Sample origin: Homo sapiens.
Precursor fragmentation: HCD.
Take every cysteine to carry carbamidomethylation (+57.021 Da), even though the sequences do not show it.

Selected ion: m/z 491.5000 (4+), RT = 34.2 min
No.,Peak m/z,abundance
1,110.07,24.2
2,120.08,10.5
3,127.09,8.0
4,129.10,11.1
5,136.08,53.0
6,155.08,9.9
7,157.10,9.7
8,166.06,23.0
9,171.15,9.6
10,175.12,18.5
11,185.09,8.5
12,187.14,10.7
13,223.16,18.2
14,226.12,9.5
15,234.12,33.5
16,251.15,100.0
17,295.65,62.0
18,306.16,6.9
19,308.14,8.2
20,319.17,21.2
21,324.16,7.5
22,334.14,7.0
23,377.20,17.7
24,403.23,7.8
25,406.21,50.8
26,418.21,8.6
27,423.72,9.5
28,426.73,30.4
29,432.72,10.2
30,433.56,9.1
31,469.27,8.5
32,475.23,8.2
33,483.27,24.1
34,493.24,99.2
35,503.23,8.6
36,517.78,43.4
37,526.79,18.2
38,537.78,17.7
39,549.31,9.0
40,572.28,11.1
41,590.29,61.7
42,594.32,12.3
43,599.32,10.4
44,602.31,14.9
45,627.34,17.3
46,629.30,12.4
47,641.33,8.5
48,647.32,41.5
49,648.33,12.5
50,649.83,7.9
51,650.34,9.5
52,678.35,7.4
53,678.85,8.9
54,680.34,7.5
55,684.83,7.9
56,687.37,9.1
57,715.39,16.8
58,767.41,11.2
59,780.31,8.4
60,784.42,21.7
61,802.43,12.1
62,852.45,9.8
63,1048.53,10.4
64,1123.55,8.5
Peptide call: LHPAHAPQISYTGPSSSGR - 99%
Mods: none
Formula: C85H131N27O27
Monoisotopic mass: 1961.9708 Da
Precursor error: +0.1 ppm
Protein match: Cytoplasmic protein NCK2 (NCK2, O43639)
Residues: 261-279
Protein's organism: Homo sapiens
Precursor neutral mass: 1961.971 Da
Residues whose order the peaks leave open: L1-H2, P3-A6, P7-Q8, Y11-T12, S17-G18
Peak labels: 110.07 is imm. H, 127.09 is int. GP-28, 136.08 is imm. Y, 155.08 is int. GP, 157.10 is int. PS-28, 175.12 is y1, 185.09 is int. PS, 223.16 is a2, 226.12 is int. PQ, 251.15 is b2, 295.65 is y6^2, 306.16 is int. HPA, 319.17 is y3, 324.16 is y7^2, 377.20 is int. PAHA, 406.21 is y4, 426.73 is b8^2, 475.23 is y5-18, 483.27 is b9^2, 493.24 is y5, 517.78 is b10-18^2, 526.79 is b10^2, 572.28 is y6-18, 590.29 is y6, 599.32 is b11-18^2, 627.34 is b6, 629.30 is y7-18, 647.32 is y7, 649.83 is b12-18^2, 650.34 is b12-17^2, 678.35 is b13-18^2, 678.85 is b13-18^2 13C, 852.45 is b8